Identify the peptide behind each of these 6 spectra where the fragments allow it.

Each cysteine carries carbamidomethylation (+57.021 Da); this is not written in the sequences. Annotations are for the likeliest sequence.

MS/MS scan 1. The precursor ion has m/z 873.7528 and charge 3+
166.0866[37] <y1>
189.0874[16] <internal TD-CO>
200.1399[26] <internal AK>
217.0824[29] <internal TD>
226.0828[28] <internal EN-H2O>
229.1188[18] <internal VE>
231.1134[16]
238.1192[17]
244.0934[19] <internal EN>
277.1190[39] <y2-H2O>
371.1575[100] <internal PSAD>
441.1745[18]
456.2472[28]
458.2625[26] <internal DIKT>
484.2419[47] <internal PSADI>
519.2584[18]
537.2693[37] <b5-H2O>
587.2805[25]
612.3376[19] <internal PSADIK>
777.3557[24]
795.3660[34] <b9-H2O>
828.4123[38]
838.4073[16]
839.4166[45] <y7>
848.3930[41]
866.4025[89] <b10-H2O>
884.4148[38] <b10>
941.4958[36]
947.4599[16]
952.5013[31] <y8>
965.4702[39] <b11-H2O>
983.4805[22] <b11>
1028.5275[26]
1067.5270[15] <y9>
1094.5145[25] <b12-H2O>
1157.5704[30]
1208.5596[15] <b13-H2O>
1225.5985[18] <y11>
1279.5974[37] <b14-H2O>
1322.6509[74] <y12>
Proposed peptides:
* EPAKEGGSGAVENAPSADIKTDLSEF (prob. 0.90)
Molecular formula: C111H175N29O44 | Calculated mass: 2618.2348 Da | Precursor error: +0.7 ppm | Share of listed intensity explained: 73% | Organism: Caenorhabditis elegans

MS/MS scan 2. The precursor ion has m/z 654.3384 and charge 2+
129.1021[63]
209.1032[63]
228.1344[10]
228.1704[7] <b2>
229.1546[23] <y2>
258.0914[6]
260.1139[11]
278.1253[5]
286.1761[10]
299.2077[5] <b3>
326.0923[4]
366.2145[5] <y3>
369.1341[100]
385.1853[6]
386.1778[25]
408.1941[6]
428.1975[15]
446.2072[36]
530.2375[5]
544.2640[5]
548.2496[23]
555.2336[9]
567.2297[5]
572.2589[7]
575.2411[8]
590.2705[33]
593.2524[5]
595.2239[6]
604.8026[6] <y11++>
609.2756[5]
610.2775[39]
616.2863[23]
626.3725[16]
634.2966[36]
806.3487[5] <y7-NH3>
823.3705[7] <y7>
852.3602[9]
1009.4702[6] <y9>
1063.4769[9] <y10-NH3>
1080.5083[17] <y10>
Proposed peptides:
* VKASVDNNNHPL (prob. 0.90)
Molecular formula: C55H90N18O19 | Calculated mass: 1306.6630 Da | Precursor error: -0.5 ppm | Share of listed intensity explained: 13% | Organism: Caenorhabditis elegans

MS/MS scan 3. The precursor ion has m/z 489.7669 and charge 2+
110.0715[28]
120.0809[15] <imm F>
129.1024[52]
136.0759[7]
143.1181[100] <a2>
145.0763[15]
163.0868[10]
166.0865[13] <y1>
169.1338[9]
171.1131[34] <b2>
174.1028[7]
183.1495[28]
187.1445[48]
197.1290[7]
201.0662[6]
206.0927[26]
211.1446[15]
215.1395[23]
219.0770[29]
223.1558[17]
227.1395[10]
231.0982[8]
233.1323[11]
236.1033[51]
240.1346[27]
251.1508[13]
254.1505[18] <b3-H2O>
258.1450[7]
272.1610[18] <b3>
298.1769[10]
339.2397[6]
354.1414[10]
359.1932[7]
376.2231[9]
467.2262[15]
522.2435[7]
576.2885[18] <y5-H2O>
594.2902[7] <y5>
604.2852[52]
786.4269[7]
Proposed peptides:
* IGTLNSNIF (prob. 0.75)
* none of these (prob. 0.25)

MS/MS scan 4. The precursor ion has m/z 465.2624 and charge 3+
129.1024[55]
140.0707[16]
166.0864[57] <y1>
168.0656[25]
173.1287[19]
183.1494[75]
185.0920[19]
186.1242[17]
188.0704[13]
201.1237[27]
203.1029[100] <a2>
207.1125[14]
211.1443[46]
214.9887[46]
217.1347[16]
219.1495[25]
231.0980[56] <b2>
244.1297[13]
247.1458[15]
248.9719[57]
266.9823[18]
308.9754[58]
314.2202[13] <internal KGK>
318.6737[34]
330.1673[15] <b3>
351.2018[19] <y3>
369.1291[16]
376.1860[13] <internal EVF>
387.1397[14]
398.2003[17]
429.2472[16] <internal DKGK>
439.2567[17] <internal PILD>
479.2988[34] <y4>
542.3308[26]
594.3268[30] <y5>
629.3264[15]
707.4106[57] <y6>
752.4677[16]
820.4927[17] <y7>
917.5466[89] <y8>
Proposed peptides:
* TEVFPILDKGKF (prob. 0.99)
Molecular formula: C67H104N14O18 | Calculated mass: 1392.7653 Da | Precursor error: +0.0 ppm | Share of listed intensity explained: 43% | Organism: Caenorhabditis elegans

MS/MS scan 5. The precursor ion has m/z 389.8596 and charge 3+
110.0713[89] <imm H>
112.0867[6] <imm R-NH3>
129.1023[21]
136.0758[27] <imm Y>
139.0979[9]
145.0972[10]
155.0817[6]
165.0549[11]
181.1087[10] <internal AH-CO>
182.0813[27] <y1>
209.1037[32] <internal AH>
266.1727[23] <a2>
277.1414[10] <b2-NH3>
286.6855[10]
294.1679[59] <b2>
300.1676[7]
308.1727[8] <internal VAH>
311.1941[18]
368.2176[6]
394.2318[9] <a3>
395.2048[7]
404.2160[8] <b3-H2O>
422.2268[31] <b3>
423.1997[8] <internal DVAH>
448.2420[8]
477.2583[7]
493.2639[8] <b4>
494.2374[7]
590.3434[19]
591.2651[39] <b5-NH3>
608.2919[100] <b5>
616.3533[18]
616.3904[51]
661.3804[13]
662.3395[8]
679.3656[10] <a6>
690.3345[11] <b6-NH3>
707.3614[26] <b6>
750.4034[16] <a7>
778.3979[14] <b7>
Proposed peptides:
* RHQADVAHAY (prob. 0.99)
Molecular formula: C50H74N18O15 | Calculated mass: 1166.5581 Da | Precursor error: -1.0 ppm | Share of listed intensity explained: 71%

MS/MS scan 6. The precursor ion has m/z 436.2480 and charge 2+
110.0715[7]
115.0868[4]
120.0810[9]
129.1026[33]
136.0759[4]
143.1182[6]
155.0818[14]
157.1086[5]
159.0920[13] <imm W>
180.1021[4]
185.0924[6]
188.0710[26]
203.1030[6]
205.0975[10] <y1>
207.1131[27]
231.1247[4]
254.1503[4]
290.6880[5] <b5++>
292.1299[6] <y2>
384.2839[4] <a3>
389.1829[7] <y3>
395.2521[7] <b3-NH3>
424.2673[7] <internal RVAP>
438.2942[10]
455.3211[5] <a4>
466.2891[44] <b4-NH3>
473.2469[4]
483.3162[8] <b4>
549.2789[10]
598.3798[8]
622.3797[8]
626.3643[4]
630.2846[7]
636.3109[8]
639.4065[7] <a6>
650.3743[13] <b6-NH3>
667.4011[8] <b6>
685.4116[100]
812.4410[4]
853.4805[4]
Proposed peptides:
* RRVAPSW (prob. 0.70)
* none of these (prob. 0.30)

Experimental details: Source species: Caenorhabditis elegans. Proteins were subjected to digestion with chymotrypsin.